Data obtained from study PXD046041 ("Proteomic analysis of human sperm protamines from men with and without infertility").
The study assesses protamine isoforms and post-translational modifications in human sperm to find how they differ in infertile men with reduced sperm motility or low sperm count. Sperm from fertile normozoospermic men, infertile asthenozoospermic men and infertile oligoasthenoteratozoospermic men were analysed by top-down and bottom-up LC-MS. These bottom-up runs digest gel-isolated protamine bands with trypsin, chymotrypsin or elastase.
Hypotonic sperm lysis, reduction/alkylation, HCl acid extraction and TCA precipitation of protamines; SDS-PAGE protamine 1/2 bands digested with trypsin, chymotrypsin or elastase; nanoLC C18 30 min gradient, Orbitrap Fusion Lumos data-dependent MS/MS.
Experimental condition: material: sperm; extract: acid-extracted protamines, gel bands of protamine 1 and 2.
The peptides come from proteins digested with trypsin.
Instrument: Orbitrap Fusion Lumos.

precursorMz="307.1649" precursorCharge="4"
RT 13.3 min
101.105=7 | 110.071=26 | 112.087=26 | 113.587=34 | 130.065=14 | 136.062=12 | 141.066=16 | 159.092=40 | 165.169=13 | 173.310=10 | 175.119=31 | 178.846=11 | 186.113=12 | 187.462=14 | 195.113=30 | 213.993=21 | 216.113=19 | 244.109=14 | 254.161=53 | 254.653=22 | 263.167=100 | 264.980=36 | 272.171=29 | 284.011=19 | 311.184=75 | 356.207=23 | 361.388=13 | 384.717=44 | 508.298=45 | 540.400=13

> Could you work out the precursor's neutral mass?
Applying (m/z − 1.00728) × 4 yields 1224.630 Da.

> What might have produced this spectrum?
RPGM[Oxidation]GWPRPR 99%

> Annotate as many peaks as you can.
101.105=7 [none] | 110.071=26 [none] | 112.087=26 [immonium R-NH3] | 113.587=34 [none] | 130.065=14 [none] | 136.062=12 [none] | 141.066=16 [none] | 159.092=40 [immonium W] | 165.169=13 [none] | 173.310=10 [none] | 175.119=31 [y(1)] | 178.846=11 [none] | 186.113=12 [none] | 187.462=14 [none] | 195.113=30 [none] | 213.993=21 [none] | 216.113=19 [int. GW-CO] | 244.109=14 [int. GW] | 254.161=53 [b(2)] | 254.653=22 [y(4)-NH3++] | 263.167=100 [y(4)++] | 264.980=36 [none] | 272.171=29 [y(2)] | 284.011=19 [none] | 311.184=75 [b(3)] | 356.207=23 [y(5)++] | 361.388=13 [none] | 384.717=44 [y(6)++] | 508.298=45 [y(4)-NH3] | 540.400=13 [none]

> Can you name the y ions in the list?
y1, y2, y4, y5 and y6.